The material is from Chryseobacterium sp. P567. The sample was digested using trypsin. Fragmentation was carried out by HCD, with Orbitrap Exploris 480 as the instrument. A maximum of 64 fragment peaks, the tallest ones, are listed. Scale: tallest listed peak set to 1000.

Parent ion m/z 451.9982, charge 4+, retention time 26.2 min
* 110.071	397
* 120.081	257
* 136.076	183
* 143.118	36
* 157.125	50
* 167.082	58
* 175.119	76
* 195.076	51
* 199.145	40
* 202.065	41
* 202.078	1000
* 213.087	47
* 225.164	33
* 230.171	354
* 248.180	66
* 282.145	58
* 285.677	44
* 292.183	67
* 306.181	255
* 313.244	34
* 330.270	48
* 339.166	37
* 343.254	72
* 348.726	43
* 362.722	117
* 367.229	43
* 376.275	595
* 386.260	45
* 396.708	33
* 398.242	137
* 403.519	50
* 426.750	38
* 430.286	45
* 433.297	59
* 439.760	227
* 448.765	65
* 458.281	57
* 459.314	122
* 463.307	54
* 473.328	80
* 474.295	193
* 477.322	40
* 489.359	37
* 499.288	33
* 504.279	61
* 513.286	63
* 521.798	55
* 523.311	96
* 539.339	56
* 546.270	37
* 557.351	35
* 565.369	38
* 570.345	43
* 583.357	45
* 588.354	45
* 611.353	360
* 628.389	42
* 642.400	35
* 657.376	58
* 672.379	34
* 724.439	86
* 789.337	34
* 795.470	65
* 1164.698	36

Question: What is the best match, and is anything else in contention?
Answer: [TMT6plex]-LMHIATEQEM[Oxidation]K[TMT6plex]
Chance of being right: 0.99

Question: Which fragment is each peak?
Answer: 376.275 -> y1, 523.311 -> y2, 343.254 -> b1, 474.295 -> b2, 611.353 -> b3, 306.181 -> b3(2+), 724.439 -> b4, 362.722 -> b4(2+), 795.470 -> b5, 398.242 -> b5(2+), 448.765 -> b6(2+), 513.286 -> b7(2+), 459.314 -> y2-64, 588.354 -> y3-64, 439.760 -> b6-18(2+), 504.279 -> b7-18(2+), 583.357 -> a3, 110.071 -> immonium H, 230.171 -> whole tag

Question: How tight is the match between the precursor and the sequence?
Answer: The m/z calculates to 451.9980, so the error is +0.5 ppm.